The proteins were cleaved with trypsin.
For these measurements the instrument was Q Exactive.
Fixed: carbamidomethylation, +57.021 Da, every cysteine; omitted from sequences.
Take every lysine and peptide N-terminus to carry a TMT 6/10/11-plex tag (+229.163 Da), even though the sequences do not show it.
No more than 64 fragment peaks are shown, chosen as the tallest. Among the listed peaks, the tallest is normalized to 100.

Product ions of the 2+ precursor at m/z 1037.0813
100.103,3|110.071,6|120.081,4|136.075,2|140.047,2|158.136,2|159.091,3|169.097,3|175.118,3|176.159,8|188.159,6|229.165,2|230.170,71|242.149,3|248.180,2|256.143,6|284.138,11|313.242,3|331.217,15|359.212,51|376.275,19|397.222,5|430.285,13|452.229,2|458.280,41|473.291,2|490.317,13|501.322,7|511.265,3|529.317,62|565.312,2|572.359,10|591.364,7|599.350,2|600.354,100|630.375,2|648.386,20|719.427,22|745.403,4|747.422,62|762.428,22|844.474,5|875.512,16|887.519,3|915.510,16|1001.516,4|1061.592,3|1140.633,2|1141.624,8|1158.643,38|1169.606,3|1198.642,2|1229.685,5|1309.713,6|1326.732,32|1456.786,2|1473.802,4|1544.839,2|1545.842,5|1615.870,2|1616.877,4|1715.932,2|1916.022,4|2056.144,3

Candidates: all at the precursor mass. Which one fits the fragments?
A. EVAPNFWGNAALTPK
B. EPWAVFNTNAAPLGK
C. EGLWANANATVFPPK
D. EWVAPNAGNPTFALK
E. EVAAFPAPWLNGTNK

Chosen: E (EVAAFPAPWLNGTNK).

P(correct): 99%
Labelled peaks:
m/z 120.081: immonium F
m/z 159.091: immonium W
m/z 169.097: int PA
m/z 230.170: cleaved tag
m/z 242.149: int VAA
m/z 256.143: int PW-CO
m/z 284.138: int PW
m/z 331.217: a1
m/z 359.212: b1
m/z 376.275: y1
m/z 397.222: int PWL
m/z 430.285: a2
m/z 452.229: int PAPW
m/z 458.280: b2
m/z 473.291: y2-NH3
m/z 490.317: y2
m/z 501.322: a3
m/z 511.265: int PWLN
m/z 529.317: b3
m/z 565.312: int PAPWL
m/z 572.359: a4
m/z 591.364: y3
m/z 600.354: b4
m/z 630.375: y4-H2O
m/z 648.386: y4
m/z 719.427: a5
m/z 745.403: y5-NH3
m/z 747.422: b5
m/z 762.428: y5
m/z 844.474: b6
m/z 875.512: y6
m/z 887.519: a7
m/z 915.510: b7
m/z 1061.592: y7
m/z 1140.633: y8-H2O
m/z 1141.624: y8-NH3
m/z 1158.643: y8
m/z 1198.642: b9
m/z 1229.685: y9
m/z 1309.713: y10-NH3
m/z 1326.732: y10
m/z 1456.786: y11-NH3
m/z 1473.802: y11
m/z 1544.839: y12
m/z 1615.870: y13